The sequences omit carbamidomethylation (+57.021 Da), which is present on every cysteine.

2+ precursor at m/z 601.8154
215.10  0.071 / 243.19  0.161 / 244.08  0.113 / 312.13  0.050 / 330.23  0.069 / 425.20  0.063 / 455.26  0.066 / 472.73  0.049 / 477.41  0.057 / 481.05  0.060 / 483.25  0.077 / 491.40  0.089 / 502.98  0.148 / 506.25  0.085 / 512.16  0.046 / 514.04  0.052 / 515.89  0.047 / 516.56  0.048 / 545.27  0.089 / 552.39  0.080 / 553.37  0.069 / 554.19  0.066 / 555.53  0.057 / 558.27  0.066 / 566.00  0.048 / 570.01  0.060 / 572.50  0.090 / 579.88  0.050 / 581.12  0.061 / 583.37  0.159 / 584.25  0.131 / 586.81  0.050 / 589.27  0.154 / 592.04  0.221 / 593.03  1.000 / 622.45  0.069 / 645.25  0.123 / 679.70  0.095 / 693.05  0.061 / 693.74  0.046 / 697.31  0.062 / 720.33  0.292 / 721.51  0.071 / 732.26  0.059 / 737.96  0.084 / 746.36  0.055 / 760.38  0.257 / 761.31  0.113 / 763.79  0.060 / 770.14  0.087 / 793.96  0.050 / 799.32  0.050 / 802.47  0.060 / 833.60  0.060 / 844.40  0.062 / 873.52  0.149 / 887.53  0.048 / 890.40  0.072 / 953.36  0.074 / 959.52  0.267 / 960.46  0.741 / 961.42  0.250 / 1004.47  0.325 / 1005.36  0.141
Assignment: LESIDEDILR
Match probability: 99%
Molecular formula: C51H87N13O20
Precursor mass error: -2.3 ppm
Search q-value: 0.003
Protein: E1 ubiquitin-activating enzyme (KP509_34G062100, A0A8T2QLB2)
Species: Ceratopteris richardii
Observed mass: 1201.616 Da
Annotation: 593.03 prec-H2O^2, 960.46 y8, 760.38 y6, 961.42 y8 iso1, 243.19 b2, 873.52 y7, 645.25 y5, 761.31 y6 iso1, 545.27 y9^2, 215.10 a2, 330.23 b3, 558.27 b5, 425.20 b4-H2O, 802.47 b7, 312.13 b3-H2O

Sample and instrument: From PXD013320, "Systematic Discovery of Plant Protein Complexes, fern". The sample originates from Ceratopteris richardii. Sample conditions: run type: fraction series; material: frond extract; extract: native extract, size exclusion chromatography. The sample was digested using trypsin. What were the spectra measured on? Orbitrap Fusion. MS2 resolution: low (0.5 m/z tolerance).